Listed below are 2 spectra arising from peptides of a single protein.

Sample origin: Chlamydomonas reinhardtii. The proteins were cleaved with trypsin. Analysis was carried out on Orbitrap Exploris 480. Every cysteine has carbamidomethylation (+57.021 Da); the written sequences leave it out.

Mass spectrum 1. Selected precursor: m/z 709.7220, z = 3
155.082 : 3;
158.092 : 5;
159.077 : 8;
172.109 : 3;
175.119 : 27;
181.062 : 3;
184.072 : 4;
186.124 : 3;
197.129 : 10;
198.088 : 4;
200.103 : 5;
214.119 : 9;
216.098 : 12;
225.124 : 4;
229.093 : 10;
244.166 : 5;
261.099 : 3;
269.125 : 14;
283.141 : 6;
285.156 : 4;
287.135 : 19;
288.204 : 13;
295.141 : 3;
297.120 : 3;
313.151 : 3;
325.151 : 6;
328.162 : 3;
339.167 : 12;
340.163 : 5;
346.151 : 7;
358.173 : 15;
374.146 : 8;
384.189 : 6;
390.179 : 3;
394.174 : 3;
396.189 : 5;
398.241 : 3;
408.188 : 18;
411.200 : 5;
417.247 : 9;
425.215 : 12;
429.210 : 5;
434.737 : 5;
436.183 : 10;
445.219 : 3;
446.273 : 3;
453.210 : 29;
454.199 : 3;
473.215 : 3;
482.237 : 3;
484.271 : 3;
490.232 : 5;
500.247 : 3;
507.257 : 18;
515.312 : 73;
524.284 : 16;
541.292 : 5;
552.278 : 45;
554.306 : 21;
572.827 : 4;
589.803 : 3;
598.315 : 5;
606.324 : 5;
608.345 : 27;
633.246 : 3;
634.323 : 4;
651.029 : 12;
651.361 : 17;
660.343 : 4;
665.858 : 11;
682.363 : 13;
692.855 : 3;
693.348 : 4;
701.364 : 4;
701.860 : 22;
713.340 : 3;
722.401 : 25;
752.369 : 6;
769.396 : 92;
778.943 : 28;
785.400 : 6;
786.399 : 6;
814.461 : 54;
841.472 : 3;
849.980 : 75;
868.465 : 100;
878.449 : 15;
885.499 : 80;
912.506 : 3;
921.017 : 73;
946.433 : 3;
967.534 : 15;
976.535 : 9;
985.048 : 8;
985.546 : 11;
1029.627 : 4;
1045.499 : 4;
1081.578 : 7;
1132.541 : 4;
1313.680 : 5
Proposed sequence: ASQAAAALLDADKRVAELSAR
Conf.: 99%
Runners-up: none
Peak annotations:
158.09: y1-NH3
159.08: b2
172.11: internal-QA-CO
175.12: y1
198.09: internal-SQ-H2O
200.10: internal-QA
214.12: internal-AAA
216.10: internal-SQ
269.13: b3-H2O
285.16: internal-AAAA
287.14: b3
340.16: b4-H2O
358.17: b4
411.20: b5-H2O
429.21: b5
446.27: y4
482.24: b6-H2O
500.25: b6
515.31: y9 2+
572.83: y10 2+
608.35: y11 2+
665.86: y12 2+
722.40: y13 2+
778.94: y14 2+
814.46: y15 2+
841.47: y16-NH3 2+
849.98: y16 2+
885.50: y17 2+
912.51: y18-NH3 2+
921.02: y18 2+
976.54: y19-NH3 2+
985.05: y19 2+
985.55: y19 2+ isotope
1029.63: y9
1313.68: y12-NH3

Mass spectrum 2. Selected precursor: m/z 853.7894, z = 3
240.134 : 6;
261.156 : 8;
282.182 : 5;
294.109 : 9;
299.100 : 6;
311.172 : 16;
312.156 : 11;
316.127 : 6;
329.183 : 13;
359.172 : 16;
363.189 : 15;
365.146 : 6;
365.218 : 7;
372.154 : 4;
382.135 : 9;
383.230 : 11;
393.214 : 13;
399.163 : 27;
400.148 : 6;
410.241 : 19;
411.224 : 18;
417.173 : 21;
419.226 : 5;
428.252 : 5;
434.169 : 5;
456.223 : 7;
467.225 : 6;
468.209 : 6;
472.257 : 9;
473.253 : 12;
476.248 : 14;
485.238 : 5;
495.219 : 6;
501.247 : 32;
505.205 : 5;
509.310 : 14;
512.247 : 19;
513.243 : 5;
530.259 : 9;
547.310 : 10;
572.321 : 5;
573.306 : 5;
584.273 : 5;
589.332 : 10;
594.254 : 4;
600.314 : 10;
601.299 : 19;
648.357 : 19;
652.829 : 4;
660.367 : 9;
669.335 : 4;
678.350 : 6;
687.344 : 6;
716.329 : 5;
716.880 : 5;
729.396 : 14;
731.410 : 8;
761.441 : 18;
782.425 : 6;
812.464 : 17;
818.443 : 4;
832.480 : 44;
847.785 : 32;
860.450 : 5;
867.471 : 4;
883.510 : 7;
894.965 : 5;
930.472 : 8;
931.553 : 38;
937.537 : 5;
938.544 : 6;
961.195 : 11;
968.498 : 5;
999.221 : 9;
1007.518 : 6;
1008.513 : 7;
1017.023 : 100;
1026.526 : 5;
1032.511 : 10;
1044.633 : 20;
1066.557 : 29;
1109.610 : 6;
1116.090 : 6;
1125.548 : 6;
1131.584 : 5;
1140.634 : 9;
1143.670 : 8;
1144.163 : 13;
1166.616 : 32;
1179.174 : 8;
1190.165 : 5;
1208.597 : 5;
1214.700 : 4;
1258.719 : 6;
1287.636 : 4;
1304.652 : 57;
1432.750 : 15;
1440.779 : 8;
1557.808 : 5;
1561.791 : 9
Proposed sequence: QVTVVPFNLEKPAEFEAAIGSANK
Conf.: 99%
Runners-up: none
Peak annotations:
261.16: y2
311.17: b3-H2O
312.16: b3-NH3
329.18: b3
359.17: internal-PFN
410.24: b4-H2O
411.22: b4-NH3
419.23: y4
428.25: b4
472.26: internal-PFNL
476.25: y5
509.31: b5-H2O
589.33: y6
601.30: internal-PFNLE
652.83: y13 2+
660.37: y7
716.88: y14 2+
729.40: internal-PFNLEK
731.41: y8
847.79: precursor-H2O 3+
860.45: y9
867.47: b8-H2O
894.97: y17 2+
968.50: y18 2+
1007.52: y10
1008.51: y19-NH3 2+
1017.02: y19 2+
1066.56: y20 2+
1109.61: b10-H2O
1116.09: y21 2+
1166.62: y22 2+
1287.64: y13-NH3
1304.65: y13
1432.75: y14
1561.79: y15

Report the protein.
NAD(P)-binding domain-containing protein (CHLRE_06g269050v5, A0A2K3DN68).

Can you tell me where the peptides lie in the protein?
QVTVVPFNLEKPAEFEAAIGSANK (151-174), ASQAAAALLDADKRVAELSAR (365-385).

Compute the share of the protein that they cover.
5%, that is 45 of 898 residues.